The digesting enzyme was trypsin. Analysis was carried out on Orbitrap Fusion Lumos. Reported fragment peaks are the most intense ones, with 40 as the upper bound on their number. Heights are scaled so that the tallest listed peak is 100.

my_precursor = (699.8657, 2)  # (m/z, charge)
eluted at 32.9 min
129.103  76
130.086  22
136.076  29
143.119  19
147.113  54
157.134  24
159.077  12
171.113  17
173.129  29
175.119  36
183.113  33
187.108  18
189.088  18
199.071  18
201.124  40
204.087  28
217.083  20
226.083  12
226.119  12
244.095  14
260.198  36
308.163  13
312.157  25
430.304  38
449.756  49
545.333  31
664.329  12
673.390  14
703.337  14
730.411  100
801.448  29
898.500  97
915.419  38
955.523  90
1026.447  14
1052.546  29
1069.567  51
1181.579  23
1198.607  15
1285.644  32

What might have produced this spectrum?
ISENGPAGQDGILK
Conf.: 99%

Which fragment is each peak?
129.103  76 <y1-H2O>
130.086  22 <y1-NH3>
136.076  29 <?>
143.119  19 <int. GI-CO>
147.113  54 <y1>
157.134  24 <?>
159.077  12 <?>
171.113  17 <int. GI>
173.129  29 <a2>
175.119  36 <?>
183.113  33 <b2-H2O>
187.108  18 <?>
189.088  18 <int. SE-CO>
199.071  18 <int. SE-H2O>
201.124  40 <b2>
204.087  28 <?>
217.083  20 <int. SE>
226.083  12 <int. EN-H2O>
226.119  12 <int. GPA>
244.095  14 <int. EN>
260.198  36 <y2>
308.163  13 <?>
312.157  25 <b3-H2O>
430.304  38 <y4>
449.756  49 <y9^2>
545.333  31 <y5>
664.329  12 <?>
673.390  14 <y6>
703.337  14 <?>
730.411  100 <y7>
801.448  29 <y8>
898.500  97 <y9>
915.419  38 <?>
955.523  90 <y10>
1026.447  14 <b11>
1052.546  29 <y11-NH3>
1069.567  51 <y11>
1181.579  23 <y12-NH3>
1198.607  15 <y12>
1285.644  32 <y13>

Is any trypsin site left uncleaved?
None.

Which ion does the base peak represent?
The peak at m/z 730.411 is the ion y7, which here means the last 7 residues (GQDGILK), charge 1+.

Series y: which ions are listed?
y1, y2, y4, y5, y6, y7, y8, y9, y10, y11, y12 and y13.

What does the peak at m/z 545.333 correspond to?
Ion: y5. m/z: 545.333. Corresponds to the last 5 residues (DGILK), charge 1+.